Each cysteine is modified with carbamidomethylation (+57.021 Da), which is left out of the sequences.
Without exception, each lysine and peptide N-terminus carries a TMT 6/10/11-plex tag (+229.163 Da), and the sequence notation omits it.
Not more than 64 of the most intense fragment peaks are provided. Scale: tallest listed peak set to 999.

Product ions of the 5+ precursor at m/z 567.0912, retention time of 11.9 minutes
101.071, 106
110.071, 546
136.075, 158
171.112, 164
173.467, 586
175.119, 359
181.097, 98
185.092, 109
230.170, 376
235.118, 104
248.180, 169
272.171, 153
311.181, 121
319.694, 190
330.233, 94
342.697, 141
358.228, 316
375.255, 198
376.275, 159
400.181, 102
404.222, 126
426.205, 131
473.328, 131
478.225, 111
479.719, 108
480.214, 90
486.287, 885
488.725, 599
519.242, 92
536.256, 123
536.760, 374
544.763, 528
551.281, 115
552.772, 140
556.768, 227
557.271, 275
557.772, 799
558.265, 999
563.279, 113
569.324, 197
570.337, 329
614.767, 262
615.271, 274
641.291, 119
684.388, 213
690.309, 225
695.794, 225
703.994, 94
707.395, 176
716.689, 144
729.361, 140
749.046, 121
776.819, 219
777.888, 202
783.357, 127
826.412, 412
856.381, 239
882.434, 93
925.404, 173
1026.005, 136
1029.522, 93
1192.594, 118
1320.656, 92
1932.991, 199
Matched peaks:
175.119 y1 +R
272.171 y2 +P
570.337 y5 +GQI
707.395 y6 +H
1029.522 y9 +GQH
1192.594 y10 +Y
1320.656 y11 +Q
729.361 y12(2+) +H
777.888 y13(2+) +P
826.412 y14(2+) +P
551.281 y14(3+)
1026.005 y18(2+)
716.689 y19(3+) +P
358.228 b1 +Q
486.287 b2 +Q
684.388 b4 +PT
330.233 a1
400.181 int. PSSQ
101.071 imm(Q)
110.071 imm(H)
136.075 imm(Y)
230.170 whole tag
Suggested sequence: QQPTPPSSQPPHQYGQHHGQIPR [99%]
Mods: only the fixed ones
Molecular formula: C121[13C]4H188N39[15N]O36
Monoisotopic mass: 2830.4214 Da
Bonds covered: 14 of 22
Protein: non-specific serine/threonine protein kinase (CTHT_0044110, G0S907)
Taxon: Chaetomium thermophilum
Observed mass: 2830.420 Da

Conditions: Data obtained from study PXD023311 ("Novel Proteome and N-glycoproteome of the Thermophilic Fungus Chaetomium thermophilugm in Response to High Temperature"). The biological source of the sample is Thermochaetoides thermophila. Protease: trypsin. How were the spectra acquired? On Q Exactive Plus, using HCD.